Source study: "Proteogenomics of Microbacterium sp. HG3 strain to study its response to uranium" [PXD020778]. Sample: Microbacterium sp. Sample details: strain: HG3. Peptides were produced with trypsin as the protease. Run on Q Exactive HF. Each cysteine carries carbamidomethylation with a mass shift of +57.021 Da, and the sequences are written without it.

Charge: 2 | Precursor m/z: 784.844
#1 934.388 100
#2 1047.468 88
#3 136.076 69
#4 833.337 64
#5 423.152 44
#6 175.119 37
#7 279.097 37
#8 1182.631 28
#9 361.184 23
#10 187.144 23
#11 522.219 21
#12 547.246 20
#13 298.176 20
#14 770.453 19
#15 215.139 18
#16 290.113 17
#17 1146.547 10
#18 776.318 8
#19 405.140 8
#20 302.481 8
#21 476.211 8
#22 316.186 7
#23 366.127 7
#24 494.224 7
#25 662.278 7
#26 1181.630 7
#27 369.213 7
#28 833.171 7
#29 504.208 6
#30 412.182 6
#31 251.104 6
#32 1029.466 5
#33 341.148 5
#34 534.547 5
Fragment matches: 175.119 -> y1 +R | 361.184 -> y3 +AD | 476.211 -> y4 +D | 547.246 -> y5 +A | 662.278 -> y6 +D | 776.318 -> y7 +N | 833.337 -> y8 +G | 934.388 -> y9 +T | 1047.468 -> y10 +L | 1146.547 -> y11 +V | 423.152 -> b4 | 522.219 -> b5 +V | 1029.466 -> y10-H2O | 290.113 -> b3-H2O | 405.140 -> b4-H2O | 504.208 -> b5-H2O | 494.224 -> a5 | 187.144 -> int LT-CO | 215.139 -> int LT | 251.104 -> int SY | 279.097 -> int YD | 366.127 -> int SYD | 136.076 -> immonium Y
Rank 1: GSYDVLTGNDADADR (prob. 0.99)
Modifications: none | Intensity explained: 84% | Bonds covered: 10 of 14 | Observed mass: 1567.673 Da | Stretches of unproven order: G1-D4, A13-D14